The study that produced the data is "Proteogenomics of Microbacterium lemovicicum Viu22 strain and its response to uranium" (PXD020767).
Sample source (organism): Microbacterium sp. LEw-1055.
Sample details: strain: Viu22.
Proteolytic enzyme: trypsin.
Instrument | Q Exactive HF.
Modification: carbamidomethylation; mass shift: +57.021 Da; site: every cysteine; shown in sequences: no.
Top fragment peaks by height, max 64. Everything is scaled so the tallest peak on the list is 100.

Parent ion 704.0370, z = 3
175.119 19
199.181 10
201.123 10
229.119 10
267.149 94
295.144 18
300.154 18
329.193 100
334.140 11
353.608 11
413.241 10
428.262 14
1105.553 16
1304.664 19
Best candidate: FFADLIVAQTDDAFKVPGR (very likely)
Modified residues: none; Precursor error: -0.2 ppm; Bonds covered: 5 of 18; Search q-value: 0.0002
Marked peaks: 175.119 y1, 201.123 int(DL-CO), 229.119 int(DL), 267.149 a2, 295.144 b2, 300.154 int(ADL), 329.193 y3, 334.140 int(FAD), 413.241 int(ADLI), 428.262 y4, 1304.664 y12